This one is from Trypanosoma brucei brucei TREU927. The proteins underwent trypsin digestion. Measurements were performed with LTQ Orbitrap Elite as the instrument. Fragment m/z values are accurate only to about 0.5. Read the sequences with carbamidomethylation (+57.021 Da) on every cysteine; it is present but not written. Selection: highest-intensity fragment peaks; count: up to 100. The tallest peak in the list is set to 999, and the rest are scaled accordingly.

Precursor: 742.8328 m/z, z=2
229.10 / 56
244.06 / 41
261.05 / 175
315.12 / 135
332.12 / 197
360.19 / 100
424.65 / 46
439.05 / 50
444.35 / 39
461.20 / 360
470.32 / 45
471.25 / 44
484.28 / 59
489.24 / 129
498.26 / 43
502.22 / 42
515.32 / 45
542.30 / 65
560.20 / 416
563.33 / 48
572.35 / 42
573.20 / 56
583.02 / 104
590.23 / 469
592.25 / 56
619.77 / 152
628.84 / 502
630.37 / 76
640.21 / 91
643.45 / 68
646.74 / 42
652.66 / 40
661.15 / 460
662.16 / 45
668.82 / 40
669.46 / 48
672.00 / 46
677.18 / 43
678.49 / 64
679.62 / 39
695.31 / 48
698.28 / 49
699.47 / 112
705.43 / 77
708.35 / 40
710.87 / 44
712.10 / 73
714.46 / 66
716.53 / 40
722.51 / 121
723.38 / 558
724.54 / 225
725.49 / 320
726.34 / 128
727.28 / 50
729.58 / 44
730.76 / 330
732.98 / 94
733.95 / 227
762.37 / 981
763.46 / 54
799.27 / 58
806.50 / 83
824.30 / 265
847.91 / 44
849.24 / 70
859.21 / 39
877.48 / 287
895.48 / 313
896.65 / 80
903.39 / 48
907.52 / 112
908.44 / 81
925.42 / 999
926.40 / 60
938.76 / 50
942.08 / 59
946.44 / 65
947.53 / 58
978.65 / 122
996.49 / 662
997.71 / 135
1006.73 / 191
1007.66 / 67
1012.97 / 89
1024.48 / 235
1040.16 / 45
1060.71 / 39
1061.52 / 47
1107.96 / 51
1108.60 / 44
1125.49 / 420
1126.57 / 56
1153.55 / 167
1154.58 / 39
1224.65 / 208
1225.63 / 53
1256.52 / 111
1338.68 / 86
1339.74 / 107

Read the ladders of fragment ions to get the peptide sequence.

For precursor m/z 742.8328 and charge 2+: neutral mass 1483.651 Da.

From a start of water plus a proton (19.018), the y ions read from the C-terminal end:
y2 261.05: +242.03 = a gap that may be E + L/I, or K/Q + N (this step gives no order)
y4 461.20: +200.15 = a gap that may be A + E, or L/I + S, or T + V (this step gives no order)
y5 590.23: +129.03 = E
y6 661.15: +70.92 = A
y7 762.37: +101.22 = T
y8 925.42: +163.05 = Y
y9 996.49: +71.07 = A
y10 1125.49: +129.00 = E
y11 1256.52: +131.03 = M
MH+ exceeds the last y ion by 228.14, corresponding to a gap that may be D + L/I, or E + V, or M + P, or N + N (this step gives no order)

b ladder, starting at 1.007 for a proton, read from the N-terminus:
b2 229.10: +228.09 = a gap that may be D + L/I, or E + V, or M + P, or N + N (this step gives no order)
b3 360.19: +131.09 = M
b4 489.24: +129.05 = E
b5 560.20: +70.96 = A
b6 723.38: +163.18 = Y
b7 824.30: +100.92 = T
b8 895.48: +71.18 = A
b9 1024.48: +129.00 = E
b10 1153.55: +129.07 = E
b12 1338.68: +185.13 = a gap that may be A + N, or G + K/Q (this step gives no order)
Remainder from the last b ion to MH+ minus water: 127.97 = K/Q

From b 1153.55, y 261.05 and the neutral mass: 71.07 = A
From b 1338.68, y 261.05 and the neutral mass: 114.06 = N

Partial sequence: [gap 228.09]MEAYTAEEAN(K/Q).

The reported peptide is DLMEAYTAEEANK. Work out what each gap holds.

228.09 = DL (calculated 228.111)
Peptide mass: 1483.650 Da (calculated).

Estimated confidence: 0.99
Matched peaks:
y2+	261.05
y4+	461.20
y5+	590.23
y6+	661.15
y7+	762.37
y8+	925.42
y9+	996.49
y10+	1125.49
y10++	563.33
y11+	1256.52
y11++	628.84
b2+	229.10
b3+	360.19
b4+	489.24
b5+	560.20
b6+	723.38
b7+	824.30
b8+	895.48
b9+	1024.48
b10+	1153.55
b12+	1338.68
y2-NH3+	244.06
y3-NH3+	315.12
y5-H2O+	572.35
y5-NH3+	573.20
y11-H2O++	619.77
b5-H2O+	542.30
a6+	695.31
a3+ or y3+	332.12
precursor-H2O++	733.95
y6+ 13C	662.16
b6+ 13C	724.54
y7+ 13C	763.46
b8+ 13C	896.65
y8+ 13C	926.40
y10+ 13C	1126.57
b10+ 13C	1154.58